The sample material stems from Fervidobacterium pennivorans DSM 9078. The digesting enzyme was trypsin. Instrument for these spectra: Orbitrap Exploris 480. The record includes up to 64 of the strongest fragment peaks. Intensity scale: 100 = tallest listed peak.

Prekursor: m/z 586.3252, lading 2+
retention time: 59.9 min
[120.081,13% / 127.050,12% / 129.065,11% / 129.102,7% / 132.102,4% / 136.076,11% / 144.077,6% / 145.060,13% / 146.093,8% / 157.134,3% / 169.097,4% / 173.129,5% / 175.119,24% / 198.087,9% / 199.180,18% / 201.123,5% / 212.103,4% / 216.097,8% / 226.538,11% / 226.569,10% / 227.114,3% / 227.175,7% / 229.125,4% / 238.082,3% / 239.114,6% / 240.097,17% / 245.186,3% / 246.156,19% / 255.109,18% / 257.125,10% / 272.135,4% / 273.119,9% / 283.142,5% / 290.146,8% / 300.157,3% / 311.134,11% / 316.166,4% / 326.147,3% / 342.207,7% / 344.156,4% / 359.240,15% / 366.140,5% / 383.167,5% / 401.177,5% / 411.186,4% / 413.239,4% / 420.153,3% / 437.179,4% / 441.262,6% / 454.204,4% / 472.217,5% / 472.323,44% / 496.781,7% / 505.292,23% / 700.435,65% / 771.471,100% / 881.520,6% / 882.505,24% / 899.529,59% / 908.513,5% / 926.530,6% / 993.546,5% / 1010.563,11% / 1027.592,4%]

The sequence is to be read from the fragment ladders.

Given a precursor m/z of 586.3252 and a charge of 2+, the neutral mass equals 1170.636 Da.

The y series goes from the C-terminus, and its starting value is water plus a proton (19.018):
y1 175.119: +156.101 = R
y2 246.156: +71.037 = A
y3 359.240: +113.084 = L/I
y4 472.323: +113.083 = L/I
y6 700.435: +228.112 = a gap consistent with D + L/I, or E + V, or M + P
y7 771.471: +71.036 = A
y8 899.529: +128.058 = Q
y9 1027.592: +128.063 = Q
How far from the last y ion to MH+? 144.05 = a gap consistent with G + S

b series, reading in from the N-terminus, initial value a proton (1.007):
b2 145.060: +144.053 = a gap consistent with G + S
b3 273.119: +128.059 = Q
b4 401.177: +128.058 = Q
b5 472.217: +71.040 = A

Partial sequence: {144.053}QQA{228.112}LLAR. L is written for L/I.

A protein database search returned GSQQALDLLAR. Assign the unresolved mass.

144.053 = GS (calculated 144.053)
228.112 = LD (calculated 228.111)
Peptide mass: 1170.636 Da (calculated).

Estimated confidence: 99%
Identified fragments:
127.050 → b_2-H2O+
145.060 → b_2+
175.119 → y_1+
198.087 → internal SQ-H2O
199.180 → internal LL-CO
216.097 → internal SQ
227.175 → internal LL
246.156 → y_2+
255.109 → b_3-H2O+
257.125 → internal QQ
273.119 → b_3+
300.157 → internal ALD
326.147 → internal SQQ-H2O
344.156 → internal SQQ
359.240 → y_3+
383.167 → b_4-H2O+
401.177 → b_4+
413.239 → internal ALDL
441.262 → y_8-H2O++
454.204 → b_5-H2O+
472.217 → b_5+
472.323 → y_4+
505.292 → y_9-H2O++
700.435 → y_6+
771.471 → y_7+
881.520 → y_8-H2O+
882.505 → y_8-NH3+
899.529 → y_8+
1010.563 → y_9-NH3+
1027.592 → y_9+